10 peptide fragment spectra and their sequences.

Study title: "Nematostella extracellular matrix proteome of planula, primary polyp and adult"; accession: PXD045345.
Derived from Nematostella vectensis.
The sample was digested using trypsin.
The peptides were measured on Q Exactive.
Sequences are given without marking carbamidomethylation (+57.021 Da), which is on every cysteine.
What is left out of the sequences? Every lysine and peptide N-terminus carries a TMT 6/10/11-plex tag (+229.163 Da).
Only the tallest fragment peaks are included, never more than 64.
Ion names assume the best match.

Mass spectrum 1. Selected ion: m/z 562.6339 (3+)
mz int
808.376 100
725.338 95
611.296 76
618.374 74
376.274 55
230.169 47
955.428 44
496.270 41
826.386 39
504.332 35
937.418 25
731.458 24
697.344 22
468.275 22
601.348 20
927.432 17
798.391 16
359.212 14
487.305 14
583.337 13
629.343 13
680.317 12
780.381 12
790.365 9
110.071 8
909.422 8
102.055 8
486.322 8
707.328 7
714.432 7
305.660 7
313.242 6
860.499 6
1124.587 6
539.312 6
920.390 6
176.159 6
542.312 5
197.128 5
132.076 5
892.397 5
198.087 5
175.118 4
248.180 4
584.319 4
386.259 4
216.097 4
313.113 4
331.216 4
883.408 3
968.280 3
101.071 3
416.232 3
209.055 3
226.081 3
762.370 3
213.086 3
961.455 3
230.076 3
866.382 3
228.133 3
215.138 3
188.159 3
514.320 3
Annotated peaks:
376.27 y1 +K
504.33 y2 +Q
618.37 y3 +N
731.46 y4 +I
860.50 y5 +E
359.21 b1 +E
496.27 b2 +H
611.30 b3 +D
725.34 b4 +N
826.39 b5 +T
955.43 b6 +E
486.32 y2-H2O
487.31 y2-NH3
601.35 y3-NH3
714.43 y4-NH3
707.33 b4-H2O
808.38 b5-H2O
937.42 b6-H2O
331.22 a1
468.28 a2
697.34 a4
798.39 a5
927.43 a6
198.09 NT-H2O internal
216.10 NT internal
228.13 IN internal
230.08 DN internal
101.07 imm Q
102.06 imm E
110.07 imm H
230.17 intact tag
Possible peptides: {"EHDNTEINQK": 0.99}

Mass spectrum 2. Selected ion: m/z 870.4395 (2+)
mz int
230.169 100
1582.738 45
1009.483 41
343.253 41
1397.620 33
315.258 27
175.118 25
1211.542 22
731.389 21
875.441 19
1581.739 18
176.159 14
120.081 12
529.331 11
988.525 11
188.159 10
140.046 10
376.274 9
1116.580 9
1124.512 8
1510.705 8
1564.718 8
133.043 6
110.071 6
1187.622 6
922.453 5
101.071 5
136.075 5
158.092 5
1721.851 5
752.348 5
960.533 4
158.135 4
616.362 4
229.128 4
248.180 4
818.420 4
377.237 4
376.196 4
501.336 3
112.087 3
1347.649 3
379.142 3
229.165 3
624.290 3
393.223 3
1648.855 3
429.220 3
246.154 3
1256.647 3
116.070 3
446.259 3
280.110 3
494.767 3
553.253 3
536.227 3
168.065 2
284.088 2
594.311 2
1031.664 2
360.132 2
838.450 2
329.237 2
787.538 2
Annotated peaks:
175.12 y1 +R
246.15 y2 +A
393.22 y3 +F
553.25 y4 +C
624.29 y5 +A
752.35 y6 +Q
922.45 y8 +GI
1009.48 y9 +S
1124.51 y10 +D
1211.54 y11 +S
1397.62 y12 +W
343.25 b1 +L
529.33 b2 +W
616.36 b3 +S
731.39 b4 +D
818.42 b5 +S
875.44 b6 +G
988.53 b7 +I
1116.58 b8 +Q
1187.62 b9 +A
1347.65 b10 +C
158.09 y1-NH3
229.13 y2-NH3
376.20 y3-NH3
536.23 y4-NH3
315.26 a1
501.34 a2
960.53 a7
360.13 QAC internal
379.14 ACF internal
101.07 imm Q
112.09 imm R-NH3
120.08 imm F
133.04 imm C(cam)
230.17 intact tag
Possible peptides: {"LWSDSGIQACFAR": 0.99}

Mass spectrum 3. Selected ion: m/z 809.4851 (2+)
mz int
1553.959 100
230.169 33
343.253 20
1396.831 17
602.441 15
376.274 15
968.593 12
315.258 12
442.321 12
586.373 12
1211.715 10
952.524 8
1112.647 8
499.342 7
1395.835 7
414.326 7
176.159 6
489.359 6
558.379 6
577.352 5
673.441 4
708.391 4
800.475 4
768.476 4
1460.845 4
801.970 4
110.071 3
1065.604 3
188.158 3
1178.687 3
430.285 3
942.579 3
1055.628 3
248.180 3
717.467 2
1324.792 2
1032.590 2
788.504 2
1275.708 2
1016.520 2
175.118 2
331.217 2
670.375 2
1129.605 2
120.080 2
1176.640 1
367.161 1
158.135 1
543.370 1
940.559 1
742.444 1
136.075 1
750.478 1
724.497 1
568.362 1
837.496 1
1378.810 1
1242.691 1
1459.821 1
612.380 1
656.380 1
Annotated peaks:
376.27 y1 +K
489.36 y2 +L
602.44 y3 +L
717.47 y4 +D
788.50 y5 +A
1032.59 y7 +PM[Oxidation]
1176.64 y9 +GS
1275.71 y10 +V
343.25 b1 +I
442.32 b2 +V
499.34 b3 +G
586.37 b4 +S
1016.52 b8
1129.61 b9 +L
1242.69 b10 +L
968.59 y7-CH4SO
1055.63 y8-CH4SO
1112.65 y9-CH4SO
1211.72 y10-CH4SO
568.36 b4-H2O
837.50 b7-CH4SO
952.52 b8-CH4SO
1065.60 b9-CH4SO
1178.69 b10-CH4SO
315.26 a1
414.33 a2
558.38 a4
800.48 p-H2O++
230.17 intact tag
Possible peptides: {"IVGSPM[Oxidation]ADLLK": 0.99}

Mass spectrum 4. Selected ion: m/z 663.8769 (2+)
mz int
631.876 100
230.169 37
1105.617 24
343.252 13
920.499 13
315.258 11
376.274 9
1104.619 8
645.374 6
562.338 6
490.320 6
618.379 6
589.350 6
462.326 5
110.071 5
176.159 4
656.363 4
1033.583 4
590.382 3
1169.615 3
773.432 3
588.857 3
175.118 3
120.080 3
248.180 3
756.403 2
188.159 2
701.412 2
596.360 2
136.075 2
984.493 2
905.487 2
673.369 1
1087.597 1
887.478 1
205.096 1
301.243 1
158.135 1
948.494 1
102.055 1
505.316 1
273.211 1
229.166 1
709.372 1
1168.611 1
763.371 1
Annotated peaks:
376.27 y1 +K
505.32 y2 +E
562.34 y3 +G
709.37 y4 +M[Oxidation]
984.49 y6 +FQ
343.25 b1 +I
490.32 b2 +F
618.38 b3 +Q
645.37 y4-CH4SO
773.43 y5-CH4SO
920.50 y6-CH4SO
701.41 b4-CH4SO
887.48 b6-CH4SO
315.26 a1
462.33 a2
590.38 a3
631.88 p-CH4SO++
102.06 imm E
120.08 imm F
230.17 intact tag
Possible peptides: {"IFQM[Oxidation]GEK": 0.99}

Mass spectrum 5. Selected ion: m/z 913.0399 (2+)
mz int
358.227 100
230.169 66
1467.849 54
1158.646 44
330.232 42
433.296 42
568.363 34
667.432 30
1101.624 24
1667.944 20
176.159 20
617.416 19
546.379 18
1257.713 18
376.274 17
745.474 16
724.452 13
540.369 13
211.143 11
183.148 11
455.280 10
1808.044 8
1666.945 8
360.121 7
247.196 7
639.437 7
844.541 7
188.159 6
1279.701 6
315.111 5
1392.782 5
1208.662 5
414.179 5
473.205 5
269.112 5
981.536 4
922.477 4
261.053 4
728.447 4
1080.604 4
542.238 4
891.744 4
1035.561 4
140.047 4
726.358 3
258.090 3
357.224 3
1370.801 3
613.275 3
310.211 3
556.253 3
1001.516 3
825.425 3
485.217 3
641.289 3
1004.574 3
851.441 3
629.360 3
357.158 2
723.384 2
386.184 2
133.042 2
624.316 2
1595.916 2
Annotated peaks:
376.27 y1 +K
433.30 y2 +G
546.38 y3 +I
617.42 y4 +A
745.47 y5 +Q
844.54 y6 +V
1004.57 y7 +C
1101.62 y8 +P
1158.65 y9 +G
1257.71 y10 +V
629.36 y10++
1370.80 y11 +I
1467.85 y12 +P
358.23 b1 +Q
455.28 b2 +P
568.36 b3 +I
667.43 b4 +V
724.45 b5 +G
981.54 b7 +PC
1080.60 b8 +V
1208.66 b9 +Q
1279.70 b10 +A
1392.78 b11 +I
728.45 y5-NH3
330.23 a1
540.37 a3
639.44 a4
183.15 PI-CO internal
211.14 PI internal
258.09 PC internal
310.21 PIV internal
315.11 GPC internal
357.16 PCV internal
414.18 VGPC internal
485.22 PCVQ internal
556.25 PCVQA internal
624.32 PIVGPC internal
133.04 imm C(cam)
230.17 intact tag
Possible peptides: {"QPIVGPCVQAIGK": 0.99}

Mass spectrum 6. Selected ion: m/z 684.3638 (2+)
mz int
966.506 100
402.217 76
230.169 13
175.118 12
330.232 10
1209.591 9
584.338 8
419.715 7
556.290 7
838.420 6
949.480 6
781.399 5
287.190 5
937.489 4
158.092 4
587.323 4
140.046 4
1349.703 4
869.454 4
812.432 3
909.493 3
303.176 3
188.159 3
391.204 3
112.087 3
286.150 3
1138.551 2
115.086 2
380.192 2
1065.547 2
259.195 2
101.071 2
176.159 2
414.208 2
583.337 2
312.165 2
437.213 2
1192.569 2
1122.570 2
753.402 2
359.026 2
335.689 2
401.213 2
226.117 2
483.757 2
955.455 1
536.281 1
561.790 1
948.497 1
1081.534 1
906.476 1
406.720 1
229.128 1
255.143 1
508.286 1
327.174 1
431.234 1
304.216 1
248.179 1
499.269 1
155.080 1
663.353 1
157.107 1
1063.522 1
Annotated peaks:
175.12 y1 +R
303.18 y3 +GA
431.23 y4 +Q
587.32 y6 +GV
812.43 y8 +PQ
406.72 y8++
869.45 y9 +G
966.51 y10 +P
483.76 y10++
1081.53 y11 +D
287.19 b1 +G
402.22 b2 +D
499.27 b3 +P
556.29 b4 +G
781.40 b6 +PQ
838.42 b7 +G
937.49 b8 +V
1065.55 b9 +Q
1122.57 b10 +G
157.11 y1-H2O
158.09 y1-NH3
229.13 y2-NH3
286.15 y3-NH3
414.21 y4-NH3
949.48 y10-NH3
1063.52 y11-H2O
259.20 a1
753.40 a6
909.49 a8
155.08 PG internal
226.12 PQ internal
380.19 PGPQ internal
437.21 PGPQG internal
536.28 PGPQGV internal
101.07 imm Q
112.09 imm R-NH3
230.17 intact tag
Possible peptides: {"GDPGPQGVQGAR": 0.99}

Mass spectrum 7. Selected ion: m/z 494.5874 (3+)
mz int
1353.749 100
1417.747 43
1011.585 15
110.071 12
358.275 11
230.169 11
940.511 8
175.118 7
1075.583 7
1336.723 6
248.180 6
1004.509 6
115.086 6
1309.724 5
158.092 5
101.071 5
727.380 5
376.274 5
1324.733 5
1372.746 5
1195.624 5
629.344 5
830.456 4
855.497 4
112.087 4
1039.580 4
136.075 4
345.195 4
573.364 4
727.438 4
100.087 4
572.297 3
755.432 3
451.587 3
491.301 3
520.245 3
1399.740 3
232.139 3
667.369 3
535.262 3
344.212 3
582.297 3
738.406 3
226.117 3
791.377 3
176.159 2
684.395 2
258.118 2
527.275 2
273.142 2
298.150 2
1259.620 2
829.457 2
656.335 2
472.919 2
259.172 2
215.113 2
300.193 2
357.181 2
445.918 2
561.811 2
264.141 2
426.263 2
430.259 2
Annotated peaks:
175.12 y1 +R
232.14 y2 +G
535.26 y5 +GVM[Oxidation]
791.38 y8 +GAQ
1004.51 b8
158.09 y1-NH3
215.11 y2-NH3
727.38 y8-CH4SO
426.26 b2-NH3
684.40 b5-CH4SO
755.43 b6-CH4SO
940.51 b8-CH4SO
1039.58 b9-CH4SO
358.28 a1
101.07 imm Q
112.09 imm R-NH3
230.17 intact tag
Possible peptides: {"RGM[Oxidation]TGAQGVM[Oxidation]GR": 0.90}

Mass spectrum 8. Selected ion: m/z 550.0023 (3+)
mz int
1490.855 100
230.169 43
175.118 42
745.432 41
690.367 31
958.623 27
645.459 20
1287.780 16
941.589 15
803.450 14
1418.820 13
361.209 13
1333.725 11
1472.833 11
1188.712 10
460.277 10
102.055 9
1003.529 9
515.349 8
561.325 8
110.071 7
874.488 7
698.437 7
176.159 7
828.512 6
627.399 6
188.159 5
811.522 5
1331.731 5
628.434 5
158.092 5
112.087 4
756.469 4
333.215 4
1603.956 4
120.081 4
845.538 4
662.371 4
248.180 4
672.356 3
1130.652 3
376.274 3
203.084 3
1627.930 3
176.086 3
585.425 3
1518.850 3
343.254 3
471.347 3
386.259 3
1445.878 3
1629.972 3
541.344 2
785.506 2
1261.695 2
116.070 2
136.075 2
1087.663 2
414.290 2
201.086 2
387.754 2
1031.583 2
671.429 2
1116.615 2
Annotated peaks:
175.12 y1 +R
645.46 y3 +LK
387.75 y4++ +E
845.54 y5 +A
958.62 y6 +L
1087.66 y7 +E
1188.71 y8 +T
1287.78 y9 +V
361.21 b1 +M
460.28 b2 +V
561.33 b3 +T
690.37 b4 +E
803.45 b5 +L
874.49 b6 +A
1003.53 b7 +E
1116.62 b8 +L
158.09 y1-NH3
515.35 y2-NH3
628.43 y3-NH3
828.51 y5-NH3
941.59 y6-NH3
672.36 b4-H2O
333.22 a1
662.37 a4
201.09 AE internal
471.35 LK internal
671.43 AELK internal
102.06 imm E
112.09 imm R-NH3
230.17 intact tag
Possible peptides: {"MVTELAELKR": 0.99}

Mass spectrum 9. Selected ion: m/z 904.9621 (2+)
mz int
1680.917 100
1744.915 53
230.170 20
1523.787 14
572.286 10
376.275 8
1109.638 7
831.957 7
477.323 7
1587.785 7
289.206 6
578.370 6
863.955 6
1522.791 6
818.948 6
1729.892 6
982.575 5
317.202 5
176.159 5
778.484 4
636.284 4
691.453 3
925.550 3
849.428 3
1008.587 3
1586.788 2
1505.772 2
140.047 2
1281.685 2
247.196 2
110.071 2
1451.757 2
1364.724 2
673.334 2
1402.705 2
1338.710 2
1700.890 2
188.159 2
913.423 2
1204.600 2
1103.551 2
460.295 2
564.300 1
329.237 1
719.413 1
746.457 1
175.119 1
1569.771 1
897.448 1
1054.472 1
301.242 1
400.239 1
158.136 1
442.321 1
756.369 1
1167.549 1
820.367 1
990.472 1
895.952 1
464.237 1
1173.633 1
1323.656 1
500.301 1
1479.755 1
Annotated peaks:
376.28 y1 +K
477.32 y2 +T
578.37 y3 +T
691.45 y4 +L
778.48 y5 +S
925.55 y6 +F
1173.63 y8 +TM[Oxidation]
317.20 b1 +S
464.24 b2 +M[Oxidation]
636.28 b4 +GD
460.30 y2-NH3
1008.59 y7-CH4SO
1109.64 y8-CH4SO
1281.69 y10-CH4SO
400.24 b2-CH4SO
572.29 b4-CH4SO
673.33 b5-CH4SO
820.37 b6-CH4SO
1054.47 b8-CH4SO
1167.55 b9-CH4SO
289.21 a1
895.95 p-H2O++
230.17 intact tag
Possible peptides: {"SM[Oxidation]GDTM[Oxidation]FSLTTK": 0.90}

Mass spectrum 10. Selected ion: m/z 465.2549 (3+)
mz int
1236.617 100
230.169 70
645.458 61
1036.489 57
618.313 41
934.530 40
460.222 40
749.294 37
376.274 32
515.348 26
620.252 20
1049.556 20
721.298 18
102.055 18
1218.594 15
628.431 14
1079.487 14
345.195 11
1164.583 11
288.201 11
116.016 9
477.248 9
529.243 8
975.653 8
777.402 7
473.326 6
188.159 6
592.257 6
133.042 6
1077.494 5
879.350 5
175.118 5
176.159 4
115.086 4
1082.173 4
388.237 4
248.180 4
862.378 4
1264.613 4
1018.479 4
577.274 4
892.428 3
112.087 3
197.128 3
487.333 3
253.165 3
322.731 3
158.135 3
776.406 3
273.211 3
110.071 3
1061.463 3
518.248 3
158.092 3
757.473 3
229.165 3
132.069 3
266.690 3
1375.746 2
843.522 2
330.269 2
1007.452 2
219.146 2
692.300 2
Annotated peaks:
376.27 y1 +K
266.69 y2++ +R
645.46 y3 +L
934.53 y5 +CE
1049.56 y6 +D
345.20 b1 +D
460.22 b2 +D
620.25 b3 +C
749.29 b4 +E
862.38 b5 +L
1018.48 b6 +R
515.35 y2-NH3
628.43 y3-NH3
757.47 y4-NH3
592.26 a3
721.30 a4
102.06 imm E
112.09 imm R-NH3
133.04 imm C(cam)
230.17 intact tag
Possible peptides: {"DDCELRK": 0.99}